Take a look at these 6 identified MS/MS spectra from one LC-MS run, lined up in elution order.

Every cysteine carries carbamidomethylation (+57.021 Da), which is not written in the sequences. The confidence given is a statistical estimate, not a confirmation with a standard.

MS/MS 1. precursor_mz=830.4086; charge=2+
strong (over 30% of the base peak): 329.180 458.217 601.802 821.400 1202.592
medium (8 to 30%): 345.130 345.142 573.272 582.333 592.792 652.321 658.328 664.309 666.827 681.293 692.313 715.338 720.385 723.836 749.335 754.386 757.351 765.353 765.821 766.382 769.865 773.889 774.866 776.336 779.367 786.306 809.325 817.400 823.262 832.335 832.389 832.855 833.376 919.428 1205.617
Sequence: ITNEPPTGMHANLHK, 0.90
Theoretical neutral mass: 1658.8199 Da; Observed mass: 1658.803 Da
Peak annotations:
mz,ion
601.802,y11^2
1202.592,y11
458.217,b4
329.180,b3
821.400,precursor-H2O^2
582.333,y5
765.353,y14-NH3^2
652.321,b6
592.792,y11-H2O^2
757.351,b14^2

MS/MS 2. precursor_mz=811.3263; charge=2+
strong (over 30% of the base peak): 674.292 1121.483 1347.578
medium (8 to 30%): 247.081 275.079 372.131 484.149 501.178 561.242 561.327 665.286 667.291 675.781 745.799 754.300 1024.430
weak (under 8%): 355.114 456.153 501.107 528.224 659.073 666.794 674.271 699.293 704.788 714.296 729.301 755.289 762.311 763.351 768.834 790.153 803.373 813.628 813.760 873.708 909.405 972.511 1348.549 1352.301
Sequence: NCPEPDVTDCTWK, 0.99
Theoretical neutral mass: 1620.6548 Da; Observed mass: 1620.638 Da
Peak annotations:
mz,ion
1121.483,y9
674.292,y11^2
1347.578,y11
561.242,y9^2
275.079,b2
754.300,y12^2
247.081,a2
665.286,y11-H2O^2
484.149,b4-NH3
372.131,b3
745.799,y12-NH3^2
1024.430,y8
909.405,y7
528.224,internal PDVTD

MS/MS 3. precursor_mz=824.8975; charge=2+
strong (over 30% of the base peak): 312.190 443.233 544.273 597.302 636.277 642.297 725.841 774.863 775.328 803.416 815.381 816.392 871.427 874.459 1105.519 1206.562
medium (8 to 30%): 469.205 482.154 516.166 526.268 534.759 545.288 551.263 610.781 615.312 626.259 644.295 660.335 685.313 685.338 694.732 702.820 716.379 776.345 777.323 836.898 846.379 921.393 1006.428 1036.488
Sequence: TPLMTACASGNIDAVK, 0.90
Theoretical neutral mass: 1647.7960 Da; Observed mass: 1647.780 Da
Peak annotations:
mz,ion
544.273,b5
443.233,b4
1206.562,y12
803.416,y8
816.392,precursor-NH3^2
775.328,b7
597.302,b6-H2O
874.459,y9
1105.519,y11
725.841,y14^2
312.190,b3
846.379,b8
526.268,b5-H2O
615.312,b6
716.379,y7

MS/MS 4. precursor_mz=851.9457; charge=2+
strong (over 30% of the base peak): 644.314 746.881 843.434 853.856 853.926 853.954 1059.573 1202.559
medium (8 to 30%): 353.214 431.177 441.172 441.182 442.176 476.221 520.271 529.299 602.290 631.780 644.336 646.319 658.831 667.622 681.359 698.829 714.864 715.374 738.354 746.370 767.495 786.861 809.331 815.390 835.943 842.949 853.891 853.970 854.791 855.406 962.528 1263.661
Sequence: KLEASDPNAFELIQK, 0.90
Theoretical neutral mass: 1701.8938 Da; Observed mass: 1701.877 Da
Peak annotations:
mz,ion
644.314,b6
1059.573,y9
843.434,precursor-NH3^2
1202.559,b11
855.406,b8
962.528,y8
529.299,b5
353.214,b3-H2O
842.949,precursor-H2O^2
714.864,b13^2

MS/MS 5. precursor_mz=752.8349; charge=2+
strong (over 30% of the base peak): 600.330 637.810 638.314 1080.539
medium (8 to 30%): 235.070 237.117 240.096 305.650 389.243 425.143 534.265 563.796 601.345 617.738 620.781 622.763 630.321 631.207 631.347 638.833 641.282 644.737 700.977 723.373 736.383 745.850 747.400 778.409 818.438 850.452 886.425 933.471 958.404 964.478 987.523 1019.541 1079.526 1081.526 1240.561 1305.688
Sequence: TYCFDAFPNIEK, 0.99
Theoretical neutral mass: 1503.6704 Da; Observed mass: 1503.655 Da
Peak annotations:
mz,ion
600.330,y5
1080.539,y9
620.781,y10^2
425.143,b3
747.400,y6
933.471,y8
818.438,y7
1240.561,y10
389.243,y3

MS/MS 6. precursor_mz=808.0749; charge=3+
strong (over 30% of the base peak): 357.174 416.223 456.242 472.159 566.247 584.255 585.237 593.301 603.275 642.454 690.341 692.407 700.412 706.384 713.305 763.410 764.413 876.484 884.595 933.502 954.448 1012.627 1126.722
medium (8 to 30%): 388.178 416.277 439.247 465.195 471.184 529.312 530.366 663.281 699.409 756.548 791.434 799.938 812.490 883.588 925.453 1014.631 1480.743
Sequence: DLQVVSSNVGVEDFGLGLLM[+15.9949]ASR, 0.90
Theoretical neutral mass: 2421.2210 Da; Observed mass: 2421.203 Da
Peak annotations:
mz,ion
456.242,b4
357.174,b3
763.410,y7
933.502,y9
593.301,y5
706.384,y6
876.484,y8
416.223,y4-CH4SO
812.490,y8-CH4SO
388.178,internal VSSN
699.409,y7-CH4SO
1480.743,y14
925.453,b9-NH3

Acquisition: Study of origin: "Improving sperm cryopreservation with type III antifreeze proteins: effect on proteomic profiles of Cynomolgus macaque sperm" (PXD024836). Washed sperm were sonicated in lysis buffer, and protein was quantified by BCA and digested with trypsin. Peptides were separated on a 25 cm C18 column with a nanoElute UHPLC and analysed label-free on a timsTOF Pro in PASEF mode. Sample details: organism: Macaca fascicularis; material: sperm. enzyme=trypsin. MS/MS acquired on timsTOF Pro.